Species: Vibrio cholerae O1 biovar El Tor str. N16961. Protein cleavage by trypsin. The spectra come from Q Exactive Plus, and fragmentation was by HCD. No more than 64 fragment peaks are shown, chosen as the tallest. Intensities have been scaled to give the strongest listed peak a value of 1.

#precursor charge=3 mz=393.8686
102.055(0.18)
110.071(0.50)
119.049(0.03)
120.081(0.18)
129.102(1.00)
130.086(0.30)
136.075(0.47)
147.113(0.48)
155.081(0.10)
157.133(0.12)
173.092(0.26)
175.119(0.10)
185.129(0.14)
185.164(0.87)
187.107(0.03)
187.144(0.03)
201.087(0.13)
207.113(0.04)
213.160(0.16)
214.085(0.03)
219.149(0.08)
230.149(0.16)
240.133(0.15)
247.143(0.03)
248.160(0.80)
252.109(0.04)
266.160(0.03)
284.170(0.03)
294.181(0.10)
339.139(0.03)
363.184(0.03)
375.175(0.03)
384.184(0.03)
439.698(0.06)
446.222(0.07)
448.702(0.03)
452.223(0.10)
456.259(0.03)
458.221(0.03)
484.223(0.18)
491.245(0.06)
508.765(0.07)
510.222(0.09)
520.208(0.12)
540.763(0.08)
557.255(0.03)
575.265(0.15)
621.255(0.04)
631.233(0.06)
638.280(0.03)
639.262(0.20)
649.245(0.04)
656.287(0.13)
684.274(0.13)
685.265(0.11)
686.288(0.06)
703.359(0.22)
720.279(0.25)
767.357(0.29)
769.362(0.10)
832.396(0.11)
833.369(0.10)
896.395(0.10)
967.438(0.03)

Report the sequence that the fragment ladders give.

The precursor sits at m/z 393.8686 with charge 3+, so the neutral mass is 1178.584 Da.

y series, C-terminal residue first, counted from water plus a proton (19.018):
y1 147.113: +128.095 = K
y2 248.160: +101.047 = T
y3 363.184: +115.024 = D
y4 510.222: +147.038 = M(+15.99)
y5 639.262: +129.040 = E
y6 767.357: +128.095 = K
y7 896.395: +129.038 = E
y8 967.438: +71.043 = A
From the end of the y ladder to the whole peptide (MH+): 212.15 = possibly L/I + V (order not shown)

Result: {212.15}AEKEM(+15.99)DTK, incomplete where a mass is shown.

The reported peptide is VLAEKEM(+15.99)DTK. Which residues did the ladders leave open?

VL accounts for the 212.15 gap (calc. 212.152).
Whole peptide: calculated 1178.585 Da, measured 1178.584.

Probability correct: 0.99
Labelled peaks: {"102.055": "imm E", "129.102": "y1-H2O", "130.086": "y1-NH3", "147.113": "y1", "157.133": "internal-LA-CO", "173.092": "y3-H2O^2", "185.129": "internal-LA", "185.164": "a2", "201.087": "internal-AE", "213.160": "b2", "230.149": "y2-H2O", "248.160": "y2", "363.184": "y3", "375.175": "y6-H2O^2", "384.184": "y6^2", "439.698": "y7-H2O^2", "446.222": "y4-CH4SO", "448.702": "y7^2", "452.223": "y8-CH4SO^2", "458.221": "internal-AEKE", "484.223": "y8^2", "508.765": "y9-CH4SO^2", "510.222": "y4", "520.208": "internal-KEM(+15.99)D", "540.763": "y9^2", "575.265": "y5-CH4SO", "621.255": "y5-H2O", "639.262": "y5", "703.359": "y6-CH4SO", "767.357": "y6", "896.395": "y7", "967.438": "y8"}